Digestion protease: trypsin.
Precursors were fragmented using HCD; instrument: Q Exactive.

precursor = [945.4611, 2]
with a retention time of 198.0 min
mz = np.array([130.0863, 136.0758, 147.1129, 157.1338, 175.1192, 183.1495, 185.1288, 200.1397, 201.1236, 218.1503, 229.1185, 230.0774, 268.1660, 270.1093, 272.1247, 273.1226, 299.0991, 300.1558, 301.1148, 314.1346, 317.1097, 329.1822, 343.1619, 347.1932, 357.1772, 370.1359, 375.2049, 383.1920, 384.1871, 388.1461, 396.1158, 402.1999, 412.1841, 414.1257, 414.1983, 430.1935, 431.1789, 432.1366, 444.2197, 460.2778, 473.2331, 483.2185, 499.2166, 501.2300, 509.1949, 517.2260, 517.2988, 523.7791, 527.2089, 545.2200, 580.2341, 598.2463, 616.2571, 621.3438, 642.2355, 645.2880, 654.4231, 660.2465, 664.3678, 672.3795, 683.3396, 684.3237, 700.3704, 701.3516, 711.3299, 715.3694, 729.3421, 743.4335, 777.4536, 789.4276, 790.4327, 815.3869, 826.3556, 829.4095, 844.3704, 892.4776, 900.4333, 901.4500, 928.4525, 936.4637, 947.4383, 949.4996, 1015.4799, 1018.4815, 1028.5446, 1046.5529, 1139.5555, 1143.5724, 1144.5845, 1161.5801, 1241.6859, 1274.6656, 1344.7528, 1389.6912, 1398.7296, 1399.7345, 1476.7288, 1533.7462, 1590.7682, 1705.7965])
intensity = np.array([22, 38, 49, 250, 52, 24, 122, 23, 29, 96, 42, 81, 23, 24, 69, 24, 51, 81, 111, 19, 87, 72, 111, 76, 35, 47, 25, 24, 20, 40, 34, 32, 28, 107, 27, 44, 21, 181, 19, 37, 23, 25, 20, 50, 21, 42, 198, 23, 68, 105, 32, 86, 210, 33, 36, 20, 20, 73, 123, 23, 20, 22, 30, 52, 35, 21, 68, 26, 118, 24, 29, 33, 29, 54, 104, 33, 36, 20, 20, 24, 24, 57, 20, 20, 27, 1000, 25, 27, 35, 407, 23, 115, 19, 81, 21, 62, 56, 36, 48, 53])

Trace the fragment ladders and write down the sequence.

For the precursor at m/z 945.4611 in charge state 2+, the neutral mass is 1888.908 Da.

In the y series, reading runs from the C-terminus and begins at water plus a proton (19.018):
y1 147.1129: +128.0951 = K
y2 218.1503: +71.0374 = A
y3 347.1932: +129.0429 = E
y4 460.2778: +113.0846 = L/I
y5 517.2988: +57.0210 = G
y6 664.3678: +147.0690 = F
y7 777.4536: +113.0858 = L/I
y8 892.4776: +115.0240 = D
y9 949.4996: +57.0220 = G
y10 1046.5529: +97.0533 = P
y11 1161.5801: +115.0272 = D
y12 1274.6656: +113.0855 = L/I
y13 1389.6912: +115.0256 = D
y14 1476.7288: +87.0376 = S
y15 1533.7462: +57.0174 = G
y16 1590.7682: +57.0220 = G
y17 1705.7965: +115.0283 = D
From the final y ion to the whole peptide (MH+): 184.12 = maybe A + L/I; order not shown

For the b series, read from the N-terminus and start from a proton (1.007):
b2 185.1288: +184.1215 = maybe A + L/I; order not shown
b3 300.1558: +115.0270 = D
b4 357.1772: +57.0214 = G
b5 414.1983: +57.0211 = G
b6 501.2300: +87.0317 = S
b7 616.2571: +115.0271 = D
b8 729.3421: +113.0850 = L/I
b9 844.3704: +115.0283 = D

Putting the steps together: {184.1215}DGGSDLDPGDLFGLEAK. This is not a full sequence. L is written for L/I.

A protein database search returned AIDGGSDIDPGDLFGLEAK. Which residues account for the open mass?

184.1215 = AI (calculated 184.121)
Its calculated mass is 1888.905 Da, and the precursor gives 1888.908.

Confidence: 99%
What each peak is: y1-NH3 130.0863, y1 147.1129, a2 157.1338, b2 185.1288, y2-H2O 200.1397, y2-NH3 201.1236, y2 218.1503, int. ID 229.1185, int. DGG 230.0774, int. DPG 270.1093, b3 300.1558, int. DGGS 317.1097, y3-H2O 329.1822, int. IDGG 343.1619, y3 347.1932, b4 357.1772, int. IDPG 383.1920, b5 414.1983, int. SDID 431.1789, y4 460.2778, a6 473.2331, b6-H2O 483.2185, b6 501.2300, y5 517.2988, y10^2 523.7791, b7-H2O 598.2463, b7 616.2571, y6 664.3678, a8 701.3516, b8-H2O 711.3299, b8 729.3421, y7 777.4536, b9-H2O 826.3556, b9 844.3704, y8 892.4776, precursor-H2O^2 936.4637, y9 949.4996, y10-H2O 1028.5446, y10 1046.5529, y11-H2O 1143.5724, y11-H2O iso1 1144.5845, y11 1161.5801, y12 1274.6656, y13 1389.6912, y14 1476.7288, y15 1533.7462, y16 1590.7682, y17 1705.7965